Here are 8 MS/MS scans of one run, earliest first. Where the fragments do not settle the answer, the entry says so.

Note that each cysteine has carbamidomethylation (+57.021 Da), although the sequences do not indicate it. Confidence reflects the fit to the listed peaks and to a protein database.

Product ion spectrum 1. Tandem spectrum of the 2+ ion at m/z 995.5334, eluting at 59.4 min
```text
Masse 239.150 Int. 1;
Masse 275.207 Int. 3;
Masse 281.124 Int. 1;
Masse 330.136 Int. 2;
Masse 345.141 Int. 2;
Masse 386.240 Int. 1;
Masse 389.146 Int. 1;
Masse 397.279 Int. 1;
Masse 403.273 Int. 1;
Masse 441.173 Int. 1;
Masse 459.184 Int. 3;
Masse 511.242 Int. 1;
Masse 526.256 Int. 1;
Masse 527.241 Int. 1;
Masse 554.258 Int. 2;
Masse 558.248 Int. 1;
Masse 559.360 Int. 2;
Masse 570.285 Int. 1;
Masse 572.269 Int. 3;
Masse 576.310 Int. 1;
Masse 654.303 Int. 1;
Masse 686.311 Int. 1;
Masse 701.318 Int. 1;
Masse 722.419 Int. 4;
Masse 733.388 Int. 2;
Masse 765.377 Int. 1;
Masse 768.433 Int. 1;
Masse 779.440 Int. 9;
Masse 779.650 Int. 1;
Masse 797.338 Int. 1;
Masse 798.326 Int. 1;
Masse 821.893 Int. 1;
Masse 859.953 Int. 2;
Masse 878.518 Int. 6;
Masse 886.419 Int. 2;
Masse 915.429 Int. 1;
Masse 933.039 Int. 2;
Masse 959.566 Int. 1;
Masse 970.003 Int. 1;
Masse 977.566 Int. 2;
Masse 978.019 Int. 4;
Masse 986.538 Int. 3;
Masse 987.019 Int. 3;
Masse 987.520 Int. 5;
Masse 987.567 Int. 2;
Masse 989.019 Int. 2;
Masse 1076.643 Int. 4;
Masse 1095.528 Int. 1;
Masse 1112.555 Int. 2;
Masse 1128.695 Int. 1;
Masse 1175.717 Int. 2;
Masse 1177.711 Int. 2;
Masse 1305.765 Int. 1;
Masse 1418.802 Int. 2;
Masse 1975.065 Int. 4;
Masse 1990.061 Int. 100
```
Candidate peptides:
1. ESQNLNEVVVVGYGVQKK [secure]
Formula: C87H144N24O29
Theoretical neutral mass: 1989.0531 Da
Precursor error: -0.4 ppm
Intensity explained: 76%
Explained peaks: 275.207 y2, 559.360 y5, 722.419 y6, 779.440 y7, 878.518 y8, 1076.643 y10, 1175.717 y11, 1418.802 y13, 345.141 b3, 459.184 b4, 572.269 b5, 686.311 b6, 1112.555 b10, 386.240 y3-NH3, 441.173 b4-H2O, 554.258 b5-H2O, 797.338 b7-H2O, 798.326 b7-NH3, 1095.528 b10-NH3, 986.538 prec-H2O++, 987.019 prec-NH3++, 1990.061 prec, 397.279 int VVVV, 987.520 prec-NH3++ M+1

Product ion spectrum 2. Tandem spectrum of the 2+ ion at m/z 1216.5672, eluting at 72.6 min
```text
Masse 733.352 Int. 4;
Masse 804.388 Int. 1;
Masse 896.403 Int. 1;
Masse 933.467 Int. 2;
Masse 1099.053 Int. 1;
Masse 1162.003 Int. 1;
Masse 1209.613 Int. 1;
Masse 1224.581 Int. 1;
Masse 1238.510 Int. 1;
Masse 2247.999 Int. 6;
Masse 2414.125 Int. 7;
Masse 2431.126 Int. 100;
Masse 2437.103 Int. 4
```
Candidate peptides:
1. AILN[Deamidated]NNYEFYQGASLGGDTDLR [outside chance]
2. AILNN[Deamidated]NYEFYQGASLGGDTDLR [outside chance]
3. AILNNN[Deamidated]YEFYQGASLGGDTDLR [outside chance]
The doubt is over which residue is modified.
Explained peaks, assuming the first: 733.352 y7, 933.467 y9, 896.403 y16++, 2247.999 y20, 804.388 b7

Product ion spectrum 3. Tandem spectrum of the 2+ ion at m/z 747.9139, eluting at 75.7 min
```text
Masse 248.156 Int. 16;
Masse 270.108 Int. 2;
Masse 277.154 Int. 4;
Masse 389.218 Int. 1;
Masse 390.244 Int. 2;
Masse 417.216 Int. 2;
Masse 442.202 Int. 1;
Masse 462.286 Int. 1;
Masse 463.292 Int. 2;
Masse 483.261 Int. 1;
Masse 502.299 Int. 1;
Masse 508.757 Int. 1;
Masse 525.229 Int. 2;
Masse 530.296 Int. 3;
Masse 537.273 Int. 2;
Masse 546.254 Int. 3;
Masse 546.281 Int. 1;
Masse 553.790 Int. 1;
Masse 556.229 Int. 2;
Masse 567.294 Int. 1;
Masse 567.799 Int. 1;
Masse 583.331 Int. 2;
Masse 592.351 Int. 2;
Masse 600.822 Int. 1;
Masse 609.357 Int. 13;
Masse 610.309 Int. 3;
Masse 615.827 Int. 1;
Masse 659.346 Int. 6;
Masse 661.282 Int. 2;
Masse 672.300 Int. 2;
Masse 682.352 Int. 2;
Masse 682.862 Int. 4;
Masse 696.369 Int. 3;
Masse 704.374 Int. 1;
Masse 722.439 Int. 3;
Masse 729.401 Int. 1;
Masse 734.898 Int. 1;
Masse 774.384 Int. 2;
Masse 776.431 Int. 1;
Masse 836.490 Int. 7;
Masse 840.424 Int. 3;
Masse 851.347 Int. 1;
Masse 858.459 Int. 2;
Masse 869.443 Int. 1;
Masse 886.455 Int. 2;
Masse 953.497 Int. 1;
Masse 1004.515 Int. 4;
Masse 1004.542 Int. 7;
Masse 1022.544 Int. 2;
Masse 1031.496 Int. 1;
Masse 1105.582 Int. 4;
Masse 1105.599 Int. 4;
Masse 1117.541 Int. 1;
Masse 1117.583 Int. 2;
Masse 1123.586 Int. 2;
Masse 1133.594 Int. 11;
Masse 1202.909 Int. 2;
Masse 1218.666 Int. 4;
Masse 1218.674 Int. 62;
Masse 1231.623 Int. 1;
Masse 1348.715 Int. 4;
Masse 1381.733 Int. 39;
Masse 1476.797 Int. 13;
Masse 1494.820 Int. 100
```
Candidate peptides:
1. LYLT[Dehydrated]GENLFTITK [favoured]
2. LYLTGE[Dehydrated]NLFTITK [outside chance]
The doubt is over which residue is modified.
Explained peaks, assuming the first: 248.156 y2, 462.286 y4, 609.357 y5, 722.439 y6, 836.490 y7, 483.261 y8++, 1022.544 y9, 1105.582 y10, 1218.674 y11, 1381.733 y12, 277.154 b2, 390.244 b3, 530.296 b5, 659.346 b6, 886.455 b8, 1348.715 b12, 1004.542 y9-H2O, 682.862 y12-NH3++, 869.443 b8-NH3, 1117.541 b10-NH3, 502.299 a5, 1494.820 prec, 270.108 int T[Dehydrated]GE

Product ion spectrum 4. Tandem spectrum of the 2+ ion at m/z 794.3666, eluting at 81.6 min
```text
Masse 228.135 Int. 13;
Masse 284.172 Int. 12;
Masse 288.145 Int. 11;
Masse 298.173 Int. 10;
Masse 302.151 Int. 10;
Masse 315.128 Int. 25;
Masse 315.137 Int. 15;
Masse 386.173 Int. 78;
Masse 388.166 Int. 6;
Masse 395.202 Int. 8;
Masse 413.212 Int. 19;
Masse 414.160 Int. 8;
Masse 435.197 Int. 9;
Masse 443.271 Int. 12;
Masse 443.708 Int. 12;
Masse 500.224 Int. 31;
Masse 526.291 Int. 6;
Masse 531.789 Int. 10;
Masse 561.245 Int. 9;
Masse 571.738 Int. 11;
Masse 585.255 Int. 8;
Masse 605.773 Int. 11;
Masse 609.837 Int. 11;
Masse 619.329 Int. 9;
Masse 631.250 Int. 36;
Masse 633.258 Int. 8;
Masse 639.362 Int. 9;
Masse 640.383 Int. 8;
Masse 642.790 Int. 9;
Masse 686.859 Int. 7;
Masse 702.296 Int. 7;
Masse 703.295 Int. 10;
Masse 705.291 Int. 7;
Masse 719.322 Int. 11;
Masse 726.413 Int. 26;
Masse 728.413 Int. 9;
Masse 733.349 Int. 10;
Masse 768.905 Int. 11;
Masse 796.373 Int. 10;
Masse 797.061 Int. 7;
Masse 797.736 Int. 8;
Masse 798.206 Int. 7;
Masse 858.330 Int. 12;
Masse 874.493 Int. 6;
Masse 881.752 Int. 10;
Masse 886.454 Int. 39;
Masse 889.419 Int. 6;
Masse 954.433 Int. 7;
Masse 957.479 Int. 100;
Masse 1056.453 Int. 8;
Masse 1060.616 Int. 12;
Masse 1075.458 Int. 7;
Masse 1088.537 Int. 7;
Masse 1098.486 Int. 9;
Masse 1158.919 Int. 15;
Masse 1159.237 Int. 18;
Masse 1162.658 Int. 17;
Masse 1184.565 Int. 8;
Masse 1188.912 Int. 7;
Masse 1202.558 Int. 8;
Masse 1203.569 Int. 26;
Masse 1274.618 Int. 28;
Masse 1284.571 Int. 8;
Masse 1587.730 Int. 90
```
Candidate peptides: none found

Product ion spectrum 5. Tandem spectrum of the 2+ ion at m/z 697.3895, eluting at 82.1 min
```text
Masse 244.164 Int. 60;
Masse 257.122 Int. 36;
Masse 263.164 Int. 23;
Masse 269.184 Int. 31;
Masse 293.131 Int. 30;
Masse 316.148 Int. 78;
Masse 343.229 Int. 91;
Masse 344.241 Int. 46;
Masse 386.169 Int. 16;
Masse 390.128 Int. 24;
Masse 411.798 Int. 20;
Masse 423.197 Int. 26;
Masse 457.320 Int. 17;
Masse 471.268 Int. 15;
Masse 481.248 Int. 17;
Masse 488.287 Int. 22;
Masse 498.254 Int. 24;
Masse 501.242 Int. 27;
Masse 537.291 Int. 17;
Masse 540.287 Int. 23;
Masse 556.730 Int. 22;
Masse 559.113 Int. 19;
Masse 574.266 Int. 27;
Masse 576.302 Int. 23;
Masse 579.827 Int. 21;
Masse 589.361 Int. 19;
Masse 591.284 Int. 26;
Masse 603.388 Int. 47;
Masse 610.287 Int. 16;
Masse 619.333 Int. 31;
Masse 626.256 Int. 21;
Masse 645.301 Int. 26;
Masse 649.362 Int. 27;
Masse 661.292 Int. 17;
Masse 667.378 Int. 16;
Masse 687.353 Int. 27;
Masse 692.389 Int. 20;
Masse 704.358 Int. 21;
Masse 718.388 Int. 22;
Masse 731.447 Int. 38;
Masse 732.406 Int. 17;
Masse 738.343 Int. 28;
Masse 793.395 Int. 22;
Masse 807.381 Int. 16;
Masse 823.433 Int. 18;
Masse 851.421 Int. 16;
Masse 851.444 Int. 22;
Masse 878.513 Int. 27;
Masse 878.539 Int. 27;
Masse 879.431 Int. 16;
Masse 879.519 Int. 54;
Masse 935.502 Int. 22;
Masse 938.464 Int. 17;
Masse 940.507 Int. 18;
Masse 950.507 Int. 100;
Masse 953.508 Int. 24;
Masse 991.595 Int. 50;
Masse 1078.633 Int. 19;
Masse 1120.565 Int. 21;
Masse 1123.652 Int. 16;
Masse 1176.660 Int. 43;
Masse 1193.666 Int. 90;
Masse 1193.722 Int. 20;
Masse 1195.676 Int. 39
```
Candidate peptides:
1. SIN[Deamidated]SIFQFLVPK [secure]
Formula: C67H104N14O18
Theoretical neutral mass: 1392.7653 Da
Precursor error: -0.6 ppm
Intensity explained: 30%
Explained peaks: 244.164 y2, 343.229 y3, 603.388 y5, 731.447 y6, 878.513 y7, 991.595 y8, 1078.633 y9, 1193.666 y10, 316.148 b3, 938.464 b8, 498.254 b5-H2O, 488.287 int QFLV

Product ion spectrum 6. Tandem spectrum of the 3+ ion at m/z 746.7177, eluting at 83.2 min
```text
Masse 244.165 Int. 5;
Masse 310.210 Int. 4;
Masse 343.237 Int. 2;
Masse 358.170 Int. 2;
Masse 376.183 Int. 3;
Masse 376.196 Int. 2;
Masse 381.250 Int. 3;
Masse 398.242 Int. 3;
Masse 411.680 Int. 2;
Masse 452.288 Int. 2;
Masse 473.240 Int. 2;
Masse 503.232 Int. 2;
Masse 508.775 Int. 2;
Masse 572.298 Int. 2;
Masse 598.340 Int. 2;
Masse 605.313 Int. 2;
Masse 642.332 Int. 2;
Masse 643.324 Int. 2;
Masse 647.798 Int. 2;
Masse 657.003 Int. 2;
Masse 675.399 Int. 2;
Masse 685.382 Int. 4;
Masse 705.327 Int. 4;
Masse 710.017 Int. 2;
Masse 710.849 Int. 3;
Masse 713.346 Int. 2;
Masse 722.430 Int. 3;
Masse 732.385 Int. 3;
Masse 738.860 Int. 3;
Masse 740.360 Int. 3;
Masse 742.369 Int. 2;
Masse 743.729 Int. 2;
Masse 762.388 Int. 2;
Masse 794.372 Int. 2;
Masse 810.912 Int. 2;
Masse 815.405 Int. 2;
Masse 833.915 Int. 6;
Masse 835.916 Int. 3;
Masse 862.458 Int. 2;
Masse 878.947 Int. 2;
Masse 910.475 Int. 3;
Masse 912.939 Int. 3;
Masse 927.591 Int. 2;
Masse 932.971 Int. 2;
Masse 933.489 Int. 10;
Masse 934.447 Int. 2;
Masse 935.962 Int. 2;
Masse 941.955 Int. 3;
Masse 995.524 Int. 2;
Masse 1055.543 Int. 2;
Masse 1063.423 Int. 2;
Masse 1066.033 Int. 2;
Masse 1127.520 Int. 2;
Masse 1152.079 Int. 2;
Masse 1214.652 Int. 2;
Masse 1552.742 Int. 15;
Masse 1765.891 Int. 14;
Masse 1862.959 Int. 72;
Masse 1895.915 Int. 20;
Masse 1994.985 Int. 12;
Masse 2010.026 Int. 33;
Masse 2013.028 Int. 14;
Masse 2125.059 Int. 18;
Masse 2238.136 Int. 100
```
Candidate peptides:
1. LDFPVLAAPAVTFGDITEVPK plus a calcium ion in place of two protons (+37.947 Da), site not determined [uncertain]
Explained peaks: 244.165 y2, 343.237 y3, 833.915 y16++, 1765.891 y17, 1862.959 y18, 2010.026 y19, 2125.059 y20, 376.183 b3, 473.240 b4, 572.298 b5, 685.382 b6, 1552.742 b15, 1895.915 b18, 1994.985 b19, 411.680 y7-NH3++, 358.170 b3-H2O, 2238.136 prec, 310.210 int PVL, 381.250 int PVLA, 452.288 int PVLAA

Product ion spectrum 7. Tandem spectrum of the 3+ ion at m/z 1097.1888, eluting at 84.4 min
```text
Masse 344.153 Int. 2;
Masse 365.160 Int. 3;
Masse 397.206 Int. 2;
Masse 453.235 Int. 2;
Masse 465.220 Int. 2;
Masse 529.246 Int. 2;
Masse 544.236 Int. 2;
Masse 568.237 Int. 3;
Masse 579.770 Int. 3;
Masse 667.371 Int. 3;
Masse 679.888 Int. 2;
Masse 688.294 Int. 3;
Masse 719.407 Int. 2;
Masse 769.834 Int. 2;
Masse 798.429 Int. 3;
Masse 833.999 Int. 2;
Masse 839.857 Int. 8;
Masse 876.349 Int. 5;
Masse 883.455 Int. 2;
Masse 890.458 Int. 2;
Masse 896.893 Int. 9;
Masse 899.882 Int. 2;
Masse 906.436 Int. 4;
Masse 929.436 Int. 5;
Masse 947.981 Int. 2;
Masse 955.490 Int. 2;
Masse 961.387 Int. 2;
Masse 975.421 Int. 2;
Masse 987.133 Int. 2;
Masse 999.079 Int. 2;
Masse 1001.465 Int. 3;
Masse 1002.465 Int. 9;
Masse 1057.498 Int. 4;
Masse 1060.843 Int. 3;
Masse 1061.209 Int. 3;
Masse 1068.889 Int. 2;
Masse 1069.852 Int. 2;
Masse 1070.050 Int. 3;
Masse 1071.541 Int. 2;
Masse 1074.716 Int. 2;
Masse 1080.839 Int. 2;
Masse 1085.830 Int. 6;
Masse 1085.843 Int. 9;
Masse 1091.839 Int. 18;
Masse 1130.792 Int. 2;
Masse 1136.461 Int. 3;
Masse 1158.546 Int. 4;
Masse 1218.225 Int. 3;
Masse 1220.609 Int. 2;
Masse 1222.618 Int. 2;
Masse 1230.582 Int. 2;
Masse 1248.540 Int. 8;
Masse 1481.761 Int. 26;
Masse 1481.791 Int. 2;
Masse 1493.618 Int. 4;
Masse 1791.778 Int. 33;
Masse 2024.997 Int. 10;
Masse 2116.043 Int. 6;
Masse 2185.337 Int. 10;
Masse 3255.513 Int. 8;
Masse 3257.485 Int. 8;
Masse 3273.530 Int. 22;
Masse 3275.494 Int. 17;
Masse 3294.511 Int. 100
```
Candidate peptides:
1. LSDNNSGGMGAMIM[Oxidation]GGANLPLITQNFNTMFR isolated at M+1 [favoured]
2. LSDNNSGGMGAMIM[Oxidation]GGAN[Deamidated]LPLITQNFNTMFR [outside chance]
3. LSDNNSGGMGAM[Oxidation]IMGGANLPLITQNFNTMFR isolated at M+1 [outside chance]
Explained peaks, assuming the first: 453.235 y3, 929.436 y7, 465.220 y7++, 1057.498 y8, 529.246 y8++, 1158.546 y9, 579.770 y9++, 1481.761 y12, 890.458 y15++, 544.236 b5, 688.294 b7, 876.349 b9, 1248.540 b13

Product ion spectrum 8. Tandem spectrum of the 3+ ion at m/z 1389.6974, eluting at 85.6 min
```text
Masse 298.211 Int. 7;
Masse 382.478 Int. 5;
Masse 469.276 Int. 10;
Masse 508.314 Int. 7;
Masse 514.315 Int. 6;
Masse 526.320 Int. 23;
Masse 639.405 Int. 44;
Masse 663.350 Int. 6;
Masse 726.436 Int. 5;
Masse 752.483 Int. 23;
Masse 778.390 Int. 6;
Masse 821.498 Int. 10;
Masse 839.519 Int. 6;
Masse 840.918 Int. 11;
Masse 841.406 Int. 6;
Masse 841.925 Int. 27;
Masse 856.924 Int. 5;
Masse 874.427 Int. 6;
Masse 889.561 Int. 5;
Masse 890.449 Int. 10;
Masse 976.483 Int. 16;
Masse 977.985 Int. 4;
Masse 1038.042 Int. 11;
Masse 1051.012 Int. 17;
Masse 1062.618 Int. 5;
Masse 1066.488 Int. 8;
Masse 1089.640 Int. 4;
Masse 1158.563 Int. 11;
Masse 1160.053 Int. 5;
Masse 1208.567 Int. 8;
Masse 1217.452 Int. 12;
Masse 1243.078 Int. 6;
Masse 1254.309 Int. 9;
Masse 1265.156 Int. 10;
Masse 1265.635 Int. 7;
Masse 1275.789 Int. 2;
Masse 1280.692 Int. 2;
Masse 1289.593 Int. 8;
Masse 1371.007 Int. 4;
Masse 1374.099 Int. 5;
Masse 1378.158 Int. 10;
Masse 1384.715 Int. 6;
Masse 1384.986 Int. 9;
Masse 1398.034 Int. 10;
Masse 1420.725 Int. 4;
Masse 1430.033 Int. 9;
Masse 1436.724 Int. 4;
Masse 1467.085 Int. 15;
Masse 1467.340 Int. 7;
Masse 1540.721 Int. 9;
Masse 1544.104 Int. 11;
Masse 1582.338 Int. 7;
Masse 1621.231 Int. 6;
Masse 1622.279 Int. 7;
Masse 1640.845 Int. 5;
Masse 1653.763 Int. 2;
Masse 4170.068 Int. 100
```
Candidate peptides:
1. IAIIDILSSYCYNILVDTFGDVPYTEALDIDGHPQPK isolated at M+1 [uncertain]
2. IAIIDILSSYCYN[Deamidated]ILVDTFGDVPYTEALDIDGHPQPK [outside chance]
The extra dalton could be deamidation or an isotope peak.
Explained peaks, assuming the first: 469.276 y4, 663.350 y6, 778.390 y7, 1420.725 y13, 840.918 y15++, 890.449 y16++, 976.483 y18++, 298.211 b3, 526.320 b5, 639.405 b6, 752.483 b7, 839.519 b8, 1089.640 b10, 874.427 y8-NH3, 508.314 b5-H2O, 821.498 b8-H2O

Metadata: Organism: Flavobacterium johnsoniae. The sample: medium: CYE medium. Proteins were digested with trypsin. The experiment used timsTOF Pro as its mass spectrometer.